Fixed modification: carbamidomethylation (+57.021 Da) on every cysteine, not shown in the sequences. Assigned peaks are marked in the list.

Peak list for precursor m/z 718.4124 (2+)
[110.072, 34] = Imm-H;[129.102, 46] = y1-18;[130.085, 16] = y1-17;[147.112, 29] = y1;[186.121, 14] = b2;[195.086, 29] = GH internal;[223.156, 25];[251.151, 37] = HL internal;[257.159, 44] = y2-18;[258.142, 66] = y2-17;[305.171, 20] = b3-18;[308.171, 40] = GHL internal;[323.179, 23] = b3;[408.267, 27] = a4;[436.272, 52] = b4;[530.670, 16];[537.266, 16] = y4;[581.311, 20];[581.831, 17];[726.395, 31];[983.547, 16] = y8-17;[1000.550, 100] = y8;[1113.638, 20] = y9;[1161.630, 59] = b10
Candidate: KGHLPRPIFDQK (prob. 0.99)
Mods: none; Calculated mass: 1434.8096 Da; Error: +0.5 ppm; Intensity explained: 86%; Bonds covered: 6 of 11; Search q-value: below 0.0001; Measured neutral mass: 1434.810 Da

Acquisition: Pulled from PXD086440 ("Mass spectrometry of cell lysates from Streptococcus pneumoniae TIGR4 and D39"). The study's record names Streptococcus pneumoniae TIGR4 and Streptococcus pneumoniae D39. Sample conditions: strain: D39; genotype: wild type; material: cell lysate; extract: size-exclusion fractions 4-5, >10 kDa, SDS-PAGE band. Digestion: trypsin. The experiment used Q Exactive HF as its mass spectrometer.